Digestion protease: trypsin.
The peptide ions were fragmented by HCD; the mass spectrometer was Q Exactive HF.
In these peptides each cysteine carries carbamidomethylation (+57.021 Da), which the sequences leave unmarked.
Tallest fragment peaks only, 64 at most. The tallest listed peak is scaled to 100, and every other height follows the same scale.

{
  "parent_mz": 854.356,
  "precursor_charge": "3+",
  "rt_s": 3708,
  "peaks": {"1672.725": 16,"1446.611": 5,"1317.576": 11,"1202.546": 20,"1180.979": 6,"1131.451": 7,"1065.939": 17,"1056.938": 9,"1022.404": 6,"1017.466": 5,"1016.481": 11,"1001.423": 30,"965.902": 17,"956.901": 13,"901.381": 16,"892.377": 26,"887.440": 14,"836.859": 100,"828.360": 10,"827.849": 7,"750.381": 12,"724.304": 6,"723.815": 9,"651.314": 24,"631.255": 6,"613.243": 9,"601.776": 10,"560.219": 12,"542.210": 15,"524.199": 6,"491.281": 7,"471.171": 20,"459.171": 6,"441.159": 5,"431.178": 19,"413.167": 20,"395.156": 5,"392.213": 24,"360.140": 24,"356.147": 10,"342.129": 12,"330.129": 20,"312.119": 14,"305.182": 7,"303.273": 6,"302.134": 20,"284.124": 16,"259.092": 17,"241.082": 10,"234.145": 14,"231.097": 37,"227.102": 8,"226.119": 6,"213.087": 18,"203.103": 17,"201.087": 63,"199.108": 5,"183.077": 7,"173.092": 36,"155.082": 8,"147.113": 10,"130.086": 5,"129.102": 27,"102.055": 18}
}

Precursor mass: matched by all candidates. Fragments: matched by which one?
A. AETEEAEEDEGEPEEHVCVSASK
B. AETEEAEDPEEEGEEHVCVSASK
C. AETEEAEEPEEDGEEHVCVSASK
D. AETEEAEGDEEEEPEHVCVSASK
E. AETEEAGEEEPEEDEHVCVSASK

AETEEAEEPEEDGEEHVCVSASK, listed as C. Compare the matched b and y ions: 21 for A, 21 for B, 26 for C, 19 for D and 18 for E.

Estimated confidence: 99%
Marked peaks: 102.06 = imm(E); 129.10 = y1-H2O; 130.09 = y1-NH3; 147.11 = y1; 173.09 = a2; 183.08 = b2-H2O; 199.11 = int(EP-CO); 201.09 = b2; 203.10 = int(ET-CO); 213.09 = int(ET-H2O); 227.10 = int(EP); 231.10 = int(ET); 234.15 = y2; 241.08 = int(EE-H2O); 259.09 = int(EE); 284.12 = b3-H2O; 302.13 = b3; 305.18 = y3; 312.12 = int(EEA-H2O); 330.13 = int(EEA); 342.13 = int(ETE-H2O); 356.15 = int(EEP); 360.14 = int(ETE); 392.21 = y4; 413.17 = b4-H2O; 431.18 = b4; 459.17 = int(EEAE); 471.17 = int(PEED); 491.28 = y5; 542.21 = b5-H2O; 560.22 = b5; 601.78 = y11++; 613.24 = b6-H2O; 631.26 = b6; 651.31 = y6; 723.82 = y13++; 750.38 = y7; 827.85 = y15-H2O++; 836.86 = y15++; 887.44 = y8; 892.38 = y16-H2O++; 901.38 = y16++; 956.90 = y17-H2O++; 965.90 = y17++; 1001.42 = y18++; 1016.48 = y9; 1056.94 = y19-H2O++; 1065.94 = y19++; 1180.98 = y21++; 1202.55 = y11; 1317.58 = y12; 1446.61 = y13; 1672.73 = y15